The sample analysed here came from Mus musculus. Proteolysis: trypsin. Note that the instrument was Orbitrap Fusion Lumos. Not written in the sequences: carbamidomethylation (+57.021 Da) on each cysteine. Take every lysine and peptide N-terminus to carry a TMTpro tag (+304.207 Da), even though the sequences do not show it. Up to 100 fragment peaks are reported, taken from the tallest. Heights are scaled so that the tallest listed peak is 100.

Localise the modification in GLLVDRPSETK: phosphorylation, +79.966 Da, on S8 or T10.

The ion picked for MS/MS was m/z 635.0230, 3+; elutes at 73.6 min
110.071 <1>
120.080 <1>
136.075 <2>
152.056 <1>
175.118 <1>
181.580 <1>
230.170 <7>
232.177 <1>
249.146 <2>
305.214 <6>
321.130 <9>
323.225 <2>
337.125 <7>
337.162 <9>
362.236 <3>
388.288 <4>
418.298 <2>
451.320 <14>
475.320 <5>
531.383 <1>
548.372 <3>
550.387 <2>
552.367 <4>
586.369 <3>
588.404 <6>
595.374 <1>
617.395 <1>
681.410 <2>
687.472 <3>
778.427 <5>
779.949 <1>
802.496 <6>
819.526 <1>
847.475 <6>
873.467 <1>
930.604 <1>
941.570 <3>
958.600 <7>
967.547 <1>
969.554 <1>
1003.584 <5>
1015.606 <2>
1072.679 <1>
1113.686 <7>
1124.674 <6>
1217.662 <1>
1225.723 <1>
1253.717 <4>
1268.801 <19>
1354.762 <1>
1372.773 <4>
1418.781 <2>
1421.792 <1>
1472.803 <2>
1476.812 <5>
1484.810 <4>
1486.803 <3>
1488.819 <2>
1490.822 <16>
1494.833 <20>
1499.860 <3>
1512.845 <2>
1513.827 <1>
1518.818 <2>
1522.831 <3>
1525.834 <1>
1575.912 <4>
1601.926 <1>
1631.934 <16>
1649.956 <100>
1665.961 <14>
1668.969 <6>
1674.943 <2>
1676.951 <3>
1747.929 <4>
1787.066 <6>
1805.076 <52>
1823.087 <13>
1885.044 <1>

S8, not T10, is consistent with y2 at 552.367 and y3 at 681.410. The site is S8: GLLVDRPS[Phospho]ETK.

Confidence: 99%
Assignments: 451.320 (y1), 552.367 (y2), 681.410 (y3), 362.236 (b1), 475.320 (b2), 588.404 (b3), 687.472 (b4), 802.496 (b5), 958.600 (b6), 1003.584 (y6-H3PO4), 941.570 (b6-NH3), 1124.674 (b8-H3PO4), 1253.717 (b9-H3PO4), 1354.762 (b10-H3PO4), 930.604 (a6), 305.214 (cleaved tag)